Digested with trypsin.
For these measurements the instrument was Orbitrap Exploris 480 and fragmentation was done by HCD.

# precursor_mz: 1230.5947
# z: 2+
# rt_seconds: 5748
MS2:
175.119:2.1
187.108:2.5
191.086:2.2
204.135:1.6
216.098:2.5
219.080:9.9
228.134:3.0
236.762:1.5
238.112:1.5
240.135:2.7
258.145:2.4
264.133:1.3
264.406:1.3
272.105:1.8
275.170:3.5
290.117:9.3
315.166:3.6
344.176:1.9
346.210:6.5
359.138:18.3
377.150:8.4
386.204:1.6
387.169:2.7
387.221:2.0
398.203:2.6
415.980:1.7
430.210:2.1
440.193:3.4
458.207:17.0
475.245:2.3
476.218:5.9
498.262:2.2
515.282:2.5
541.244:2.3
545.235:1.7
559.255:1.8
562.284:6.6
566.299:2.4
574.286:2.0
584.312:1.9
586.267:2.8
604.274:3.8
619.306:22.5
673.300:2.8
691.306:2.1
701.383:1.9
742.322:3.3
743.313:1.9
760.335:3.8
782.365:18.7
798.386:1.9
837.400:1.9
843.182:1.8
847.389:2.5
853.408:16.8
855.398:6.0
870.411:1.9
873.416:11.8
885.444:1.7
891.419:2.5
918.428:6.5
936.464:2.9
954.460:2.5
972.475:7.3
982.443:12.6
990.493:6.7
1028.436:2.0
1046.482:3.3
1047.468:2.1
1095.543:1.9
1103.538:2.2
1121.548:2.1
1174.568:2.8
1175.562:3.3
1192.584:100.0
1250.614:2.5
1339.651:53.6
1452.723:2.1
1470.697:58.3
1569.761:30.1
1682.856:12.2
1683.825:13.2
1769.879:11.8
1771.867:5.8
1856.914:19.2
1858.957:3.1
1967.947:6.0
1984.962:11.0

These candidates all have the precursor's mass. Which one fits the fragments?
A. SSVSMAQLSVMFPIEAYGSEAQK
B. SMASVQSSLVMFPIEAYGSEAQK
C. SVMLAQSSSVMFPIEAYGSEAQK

B fits best.

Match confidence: confident, 99%
Peak labels: internal SV at 187.108 | a2 at 191.086 | internal QS at 216.098 | b2 at 219.080 | internal VQ at 228.134 | y2-17 at 258.145 | b3-18 at 272.105 | y2 at 275.170 | b3 at 290.117 | internal SVQ at 315.166 | y3 at 346.210 | b4-18 at 359.138 | b4 at 377.150 | internal ASVQ at 386.204 | internal SSLV at 387.221 | b5-18 at 458.207 | y4 at 475.245 | b5 at 476.218 | y5 at 562.284 | internal PIEAY at 574.286 | b6-18 at 586.267 | b6 at 604.274 | y6 at 619.306 | b7-18 at 673.300 | b7 at 691.306 | b8-18 at 760.335 | y7 at 782.365 | y8 at 853.408 | b9-18 at 873.416 | y16^2+ at 885.444 | b9 at 891.419 | b10-18 at 972.475 | y9 at 982.443 | b10 at 990.493 | y10 at 1095.543 | b11-18 at 1103.538 | b11 at 1121.548 | y11-18 at 1174.568 | y11-17 at 1175.562 | y11 at 1192.584 | y12 at 1339.651 | y13 at 1470.697 | y14 at 1569.761 | y15 at 1682.856 | y16 at 1769.879 | y17 at 1856.914 | b19-18 at 1967.947 | y18 at 1984.962